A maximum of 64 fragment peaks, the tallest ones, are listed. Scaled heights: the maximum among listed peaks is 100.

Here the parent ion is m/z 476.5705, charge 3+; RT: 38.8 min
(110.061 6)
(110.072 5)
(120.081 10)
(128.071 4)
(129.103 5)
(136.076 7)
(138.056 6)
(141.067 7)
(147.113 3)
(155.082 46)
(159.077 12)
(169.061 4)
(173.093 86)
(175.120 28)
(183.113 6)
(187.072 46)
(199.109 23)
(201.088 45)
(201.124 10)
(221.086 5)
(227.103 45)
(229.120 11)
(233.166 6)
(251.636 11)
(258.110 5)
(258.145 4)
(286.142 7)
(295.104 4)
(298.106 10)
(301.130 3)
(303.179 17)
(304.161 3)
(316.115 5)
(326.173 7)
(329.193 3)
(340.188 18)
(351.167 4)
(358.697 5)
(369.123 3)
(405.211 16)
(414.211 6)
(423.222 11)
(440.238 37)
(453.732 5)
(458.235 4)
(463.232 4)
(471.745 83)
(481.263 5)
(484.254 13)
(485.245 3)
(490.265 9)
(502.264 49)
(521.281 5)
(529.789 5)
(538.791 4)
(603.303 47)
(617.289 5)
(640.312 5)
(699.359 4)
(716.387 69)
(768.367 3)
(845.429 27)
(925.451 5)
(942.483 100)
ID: AEGEVPELYHQR
Estimated probability: 0.99
Also possible: n/a
Molecular formula: C62H94N18O21; Error: +3.9 ppm; Explained intensity: 76%; From protein: KIF-binding protein (KIFBP, Q96EK5); Protein positions: 295-306; Organism: Homo sapiens; Observed mass: 1426.690 Da
Matched peaks:
mz,ion
110.072,immonium H
136.076,immonium Y
159.077,int EG-CO
169.061,int EG-H2O
173.093,a2
175.120,y1
187.072,int EG
199.109,int PE-CO
201.088,b2
201.124,int EV-CO
227.103,int PE
229.120,int EV
258.110,b3
286.142,int GEV
298.106,int EGE-H2O
301.130,int YH
303.179,y2
316.115,int EGE
326.173,int EVP
340.188,int PEL
358.697,y5++
414.211,y6-H2O++
423.222,y6++
440.238,y3
463.232,y7-NH3++
471.745,y7++
521.281,y8++
603.303,y4
640.312,int PELYH
699.359,y5-NH3
716.387,y5
768.367,int PELYHQ
845.429,y6
925.451,y7-NH3
942.483,y7

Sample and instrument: The biological source of the sample is Homo sapiens. Ion dissociation was performed by HCD.